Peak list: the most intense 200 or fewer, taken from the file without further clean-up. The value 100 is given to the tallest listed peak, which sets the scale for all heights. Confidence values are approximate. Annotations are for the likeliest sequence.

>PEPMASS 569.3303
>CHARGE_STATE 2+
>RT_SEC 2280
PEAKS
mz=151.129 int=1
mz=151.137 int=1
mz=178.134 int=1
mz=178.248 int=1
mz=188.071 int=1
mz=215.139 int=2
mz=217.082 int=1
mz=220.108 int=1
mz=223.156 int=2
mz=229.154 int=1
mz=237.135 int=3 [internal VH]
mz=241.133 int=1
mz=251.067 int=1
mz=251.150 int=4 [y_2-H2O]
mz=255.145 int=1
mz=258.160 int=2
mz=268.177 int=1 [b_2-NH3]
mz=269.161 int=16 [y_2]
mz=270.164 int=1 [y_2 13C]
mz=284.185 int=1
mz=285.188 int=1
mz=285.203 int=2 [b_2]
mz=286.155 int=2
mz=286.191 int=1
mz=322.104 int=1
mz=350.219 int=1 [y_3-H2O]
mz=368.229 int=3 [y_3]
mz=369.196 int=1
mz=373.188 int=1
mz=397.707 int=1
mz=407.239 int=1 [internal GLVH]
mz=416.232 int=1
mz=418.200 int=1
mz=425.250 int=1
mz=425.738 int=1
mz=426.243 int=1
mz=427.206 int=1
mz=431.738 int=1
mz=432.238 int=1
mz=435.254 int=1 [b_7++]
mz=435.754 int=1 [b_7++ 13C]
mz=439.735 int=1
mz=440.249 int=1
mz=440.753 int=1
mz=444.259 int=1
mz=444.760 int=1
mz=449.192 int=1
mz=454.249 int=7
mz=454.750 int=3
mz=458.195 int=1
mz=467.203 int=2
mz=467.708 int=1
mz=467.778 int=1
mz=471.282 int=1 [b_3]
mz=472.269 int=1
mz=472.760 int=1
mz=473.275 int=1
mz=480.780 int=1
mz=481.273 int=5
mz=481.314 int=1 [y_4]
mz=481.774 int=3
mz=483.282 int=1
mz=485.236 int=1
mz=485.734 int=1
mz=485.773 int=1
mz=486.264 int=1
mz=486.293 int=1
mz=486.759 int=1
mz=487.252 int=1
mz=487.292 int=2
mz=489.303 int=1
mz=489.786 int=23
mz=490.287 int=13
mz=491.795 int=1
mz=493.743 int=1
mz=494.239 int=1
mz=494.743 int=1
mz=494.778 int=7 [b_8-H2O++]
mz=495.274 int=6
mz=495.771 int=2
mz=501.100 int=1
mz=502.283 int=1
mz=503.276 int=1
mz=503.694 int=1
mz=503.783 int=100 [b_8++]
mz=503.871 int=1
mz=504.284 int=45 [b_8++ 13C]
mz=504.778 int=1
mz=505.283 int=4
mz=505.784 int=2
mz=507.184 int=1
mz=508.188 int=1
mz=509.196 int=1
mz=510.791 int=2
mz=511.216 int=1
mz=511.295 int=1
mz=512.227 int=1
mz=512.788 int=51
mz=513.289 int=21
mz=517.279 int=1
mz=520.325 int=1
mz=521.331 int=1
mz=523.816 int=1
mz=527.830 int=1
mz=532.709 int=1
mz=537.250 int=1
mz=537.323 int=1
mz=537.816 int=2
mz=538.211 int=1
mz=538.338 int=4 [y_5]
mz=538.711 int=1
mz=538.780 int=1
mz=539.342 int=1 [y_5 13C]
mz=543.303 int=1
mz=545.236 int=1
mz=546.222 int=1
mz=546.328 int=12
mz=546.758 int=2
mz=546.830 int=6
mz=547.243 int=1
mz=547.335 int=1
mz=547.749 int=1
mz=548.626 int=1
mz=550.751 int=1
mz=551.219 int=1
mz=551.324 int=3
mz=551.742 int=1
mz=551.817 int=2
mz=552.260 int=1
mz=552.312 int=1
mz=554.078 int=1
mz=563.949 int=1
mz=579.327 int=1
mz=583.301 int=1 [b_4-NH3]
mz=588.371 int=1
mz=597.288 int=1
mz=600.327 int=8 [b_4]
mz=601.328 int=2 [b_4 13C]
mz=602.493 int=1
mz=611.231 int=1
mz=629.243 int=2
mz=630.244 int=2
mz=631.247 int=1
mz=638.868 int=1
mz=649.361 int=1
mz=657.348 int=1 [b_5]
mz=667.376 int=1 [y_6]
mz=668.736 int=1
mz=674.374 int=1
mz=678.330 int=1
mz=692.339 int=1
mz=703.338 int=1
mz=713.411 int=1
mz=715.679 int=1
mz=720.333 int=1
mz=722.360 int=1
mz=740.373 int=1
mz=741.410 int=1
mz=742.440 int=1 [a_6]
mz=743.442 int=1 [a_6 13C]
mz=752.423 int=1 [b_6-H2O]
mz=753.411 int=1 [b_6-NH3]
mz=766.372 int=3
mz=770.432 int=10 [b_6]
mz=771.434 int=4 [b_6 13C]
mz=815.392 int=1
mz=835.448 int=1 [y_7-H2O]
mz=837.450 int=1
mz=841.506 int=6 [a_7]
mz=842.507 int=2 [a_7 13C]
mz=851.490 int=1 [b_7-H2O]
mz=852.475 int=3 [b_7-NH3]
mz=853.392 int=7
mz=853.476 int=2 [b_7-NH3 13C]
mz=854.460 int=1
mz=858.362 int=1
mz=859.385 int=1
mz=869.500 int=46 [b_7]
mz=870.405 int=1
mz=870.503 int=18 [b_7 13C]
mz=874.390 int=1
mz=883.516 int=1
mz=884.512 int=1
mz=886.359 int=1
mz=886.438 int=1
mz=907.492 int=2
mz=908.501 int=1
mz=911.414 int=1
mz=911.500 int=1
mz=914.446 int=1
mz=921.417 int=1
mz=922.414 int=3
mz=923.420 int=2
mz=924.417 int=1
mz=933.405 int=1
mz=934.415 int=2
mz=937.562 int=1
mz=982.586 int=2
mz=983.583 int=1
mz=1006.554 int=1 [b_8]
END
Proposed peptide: KRWEGLVHI, probability 0.99
Modifications: none
Elemental formula: C53H84N16O12
Mass error: +0.5 ppm
Share of listed intensity explained: 51%
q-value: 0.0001
Residues whose order the peaks leave open: K1-R2

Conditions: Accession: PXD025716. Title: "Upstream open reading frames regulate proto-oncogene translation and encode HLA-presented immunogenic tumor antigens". Organism: Homo sapiens. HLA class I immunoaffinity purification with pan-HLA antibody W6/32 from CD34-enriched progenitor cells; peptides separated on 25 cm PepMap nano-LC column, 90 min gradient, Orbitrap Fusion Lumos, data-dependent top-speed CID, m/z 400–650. Conditions of this sample: material: CD34-enriched hematopoietic progenitor cells from mobilized blood; clinical group: benign (no hematological malignancy); extract: HLA class I peptides (W6/32 immunoaffinity); method: nano-LC-MS/MS, Orbitrap Fusion Lumos, CID, positive. The spectra come from peptides that were not subjected to protease digestion. Fragmentation method: CID.